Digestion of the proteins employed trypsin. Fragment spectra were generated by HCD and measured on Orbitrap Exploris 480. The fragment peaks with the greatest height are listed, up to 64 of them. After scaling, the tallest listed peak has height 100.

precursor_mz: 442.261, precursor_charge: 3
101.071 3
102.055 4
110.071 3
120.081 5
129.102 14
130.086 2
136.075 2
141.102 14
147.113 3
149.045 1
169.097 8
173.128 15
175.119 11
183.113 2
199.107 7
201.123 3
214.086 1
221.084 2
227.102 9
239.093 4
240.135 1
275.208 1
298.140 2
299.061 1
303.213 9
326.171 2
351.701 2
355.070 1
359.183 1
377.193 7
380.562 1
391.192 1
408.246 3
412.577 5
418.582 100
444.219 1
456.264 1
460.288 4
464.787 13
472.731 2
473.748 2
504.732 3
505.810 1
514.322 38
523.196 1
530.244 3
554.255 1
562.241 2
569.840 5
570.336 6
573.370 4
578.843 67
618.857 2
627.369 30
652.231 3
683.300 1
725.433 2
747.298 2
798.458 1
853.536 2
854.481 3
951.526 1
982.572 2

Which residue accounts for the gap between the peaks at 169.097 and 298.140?
The distance between the peaks is 129.043, which fits the residue mass of glutamate (E), 129.043.

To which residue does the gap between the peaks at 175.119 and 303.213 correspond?
The two peaks differ by 128.094; this matches lysine (K), residue mass 128.095.

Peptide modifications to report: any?
No, there is none to report.

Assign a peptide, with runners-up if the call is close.
APEVILRNEKR - very high

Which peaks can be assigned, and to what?
m/z 102.055: imm. E
m/z 141.102: a2
m/z 169.097: b2
m/z 175.119: y1
m/z 199.107: int. PE-CO
m/z 227.102: int. PE
m/z 298.140: b3
m/z 303.213: y2
m/z 326.171: int. PEV
m/z 351.701: y5^2
m/z 408.246: y6^2
m/z 418.582: y10^3
m/z 464.787: y7^2
m/z 505.810: y8-NH3^2
m/z 514.322: y8^2
m/z 569.840: y9-H2O^2
m/z 570.336: y9-H2O^2 13C
m/z 578.843: y9^2
m/z 618.857: y10-NH3^2
m/z 627.369: y10^2
m/z 798.458: y6-NH3